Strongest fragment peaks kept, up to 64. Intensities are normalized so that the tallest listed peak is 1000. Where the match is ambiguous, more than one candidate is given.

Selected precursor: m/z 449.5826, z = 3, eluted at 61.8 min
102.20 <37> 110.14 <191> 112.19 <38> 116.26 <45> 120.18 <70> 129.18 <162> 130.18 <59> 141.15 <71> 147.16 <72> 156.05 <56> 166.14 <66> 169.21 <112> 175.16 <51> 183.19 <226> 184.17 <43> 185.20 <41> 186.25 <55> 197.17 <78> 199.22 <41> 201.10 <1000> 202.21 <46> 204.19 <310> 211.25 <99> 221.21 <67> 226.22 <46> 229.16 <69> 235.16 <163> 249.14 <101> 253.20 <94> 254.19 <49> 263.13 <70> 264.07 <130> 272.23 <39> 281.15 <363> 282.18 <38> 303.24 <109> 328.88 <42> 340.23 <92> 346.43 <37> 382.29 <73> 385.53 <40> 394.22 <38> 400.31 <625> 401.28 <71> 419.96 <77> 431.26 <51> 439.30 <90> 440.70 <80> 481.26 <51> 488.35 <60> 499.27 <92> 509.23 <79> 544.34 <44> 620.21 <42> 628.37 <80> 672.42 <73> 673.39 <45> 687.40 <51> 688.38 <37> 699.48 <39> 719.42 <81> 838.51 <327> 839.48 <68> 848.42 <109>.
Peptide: DLE[+14.0157]HPIEVPVGK
Confidence: good
Alternative assignments: none close
Modified residues: methylation on E3; Molecular formula: C61H99N15O19; Monoisotopic mass: 1345.7242 Da; Precursor error: +1.3 ppm; Explained intensity: 52%; Bonds covered: 9 of 11; Stretches of unproven order: D1-L2, P5-I6
Annotation:
110.14 → H immonium
129.18 → y1-H2O
147.16 → y1
201.10 → a2
204.19 → y2
229.16 → b2
303.24 → y3
382.29 → y4-H2O
400.31 → y4
401.28 → y4 13C
488.35 → y9²⁺
499.27 → y5
509.23 → b4
628.37 → y6
719.42 → b6
838.51 → y8
839.48 → y8 13C
848.42 → b7

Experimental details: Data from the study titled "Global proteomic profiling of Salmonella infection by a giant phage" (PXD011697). Organism(s): Salmonella phage SPN3US. The sample: material: cells; medium: M9CA medium with glucose. Protease for the digest: trypsin. Instrument for these spectra: Orbitrap Fusion Lumos. Expect fragment mass errors of up to 0.5 m/z.